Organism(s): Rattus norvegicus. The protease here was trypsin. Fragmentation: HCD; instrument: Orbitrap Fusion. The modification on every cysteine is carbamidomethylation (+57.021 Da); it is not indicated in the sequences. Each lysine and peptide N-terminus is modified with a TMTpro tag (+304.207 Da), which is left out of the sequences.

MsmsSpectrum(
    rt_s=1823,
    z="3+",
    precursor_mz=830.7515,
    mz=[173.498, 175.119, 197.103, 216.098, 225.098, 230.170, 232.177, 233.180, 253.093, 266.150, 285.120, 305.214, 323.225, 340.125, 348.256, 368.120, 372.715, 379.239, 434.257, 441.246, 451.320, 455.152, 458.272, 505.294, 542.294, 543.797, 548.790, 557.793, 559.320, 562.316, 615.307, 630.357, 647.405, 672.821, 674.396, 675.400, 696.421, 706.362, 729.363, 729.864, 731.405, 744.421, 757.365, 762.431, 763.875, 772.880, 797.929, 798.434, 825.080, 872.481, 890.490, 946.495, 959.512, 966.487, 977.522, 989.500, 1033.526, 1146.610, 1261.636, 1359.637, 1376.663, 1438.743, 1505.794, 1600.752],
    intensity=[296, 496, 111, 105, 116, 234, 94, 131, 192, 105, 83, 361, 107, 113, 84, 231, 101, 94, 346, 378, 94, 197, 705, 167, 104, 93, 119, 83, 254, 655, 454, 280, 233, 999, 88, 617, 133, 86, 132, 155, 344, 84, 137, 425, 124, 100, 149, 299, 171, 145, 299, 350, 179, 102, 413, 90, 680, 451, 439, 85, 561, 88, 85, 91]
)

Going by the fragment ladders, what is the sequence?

The uncharged mass of the precursor at m/z 830.7515 (3+) is 2489.233 Da.

y series, read from the C-terminus, starting from water plus a proton (19.018):
y1 175.119: +156.101 = R
y 458.272: +283.153 = a stretch that the mass alone does not identify
y 559.320: +101.048 = T
y 630.357: +71.037 = A
y 731.405: +101.048 = T
y 946.495: +215.090 = a gap that may be N + T, or Q + S (this step gives no order)
y 1033.526: +87.031 = S
y 1146.610: +113.084 = L/I
y 1261.636: +115.026 = D
y 1376.663: +115.027 = D
y 1600.752: +224.089 = a gap that may be H + S (this step gives no order)
Step from the last y ion to MH+: 889.49 = a stretch that the mass alone does not identify

Stepping through the b ions from the N-terminus, beginning from a proton (1.007):
b1 434.257: +433.250 = E with the terminal +304.21
b2 505.294: +71.037 = A
b3 562.316: +57.022 = G
b4 675.400: +113.084 = L/I
b5 762.431: +87.031 = S
b6 890.490: +128.059 = Q
b7 977.522: +87.032 = S

Joining the ladders at b 977.522 and y 1376.663: 137.06 = H

Together the steps give EAGLSQSHDDLS{215.090}TAT{283.153}R, with each open stretch written as its mass. Each L may be isoleucine.

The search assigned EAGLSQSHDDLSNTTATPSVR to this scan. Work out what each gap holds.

215.090 Da is NT, whose residues add up to 215.091.
283.153 Da is PSV, whose residues add up to 283.153.
The peptide's calculated mass is 2489.232 Da.

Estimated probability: 0.99
Peaks accounted for: y1 = 175.119, internal-SH-CO = 197.103, internal-SQ = 216.098, internal-SH = 225.098, internal-HD = 253.093, whole tag = 305.214, internal-SHD = 340.125, internal-HDD = 368.120, b1 = 434.257, y4-NH3 = 441.246, internal-SHDD = 455.152, y4 = 458.272, b2 = 505.294, y5-NH3 = 542.294, b8-H2O²⁺ = 548.790, b8²⁺ = 557.793, y5 = 559.320, b3 = 562.316, b9²⁺ = 615.307, y6 = 630.357, a4 = 647.405, b10²⁺ = 672.821, b4 = 675.400, b11²⁺ = 729.363, b11²⁺+i = 729.864, y7 = 731.405, b5-H2O = 744.421, y14²⁺ = 757.365, b5 = 762.431, b12-H2O²⁺ = 763.875, b12²⁺ = 772.880, precursor-NH3³⁺ = 825.080, b6-H2O = 872.481, b6 = 890.490, y9 = 946.495, b7-H2O = 959.512, b7 = 977.522, y10 = 1033.526, y11 = 1146.610, y12 = 1261.636, y13-NH3 = 1359.637, y13 = 1376.663, y15 = 1600.752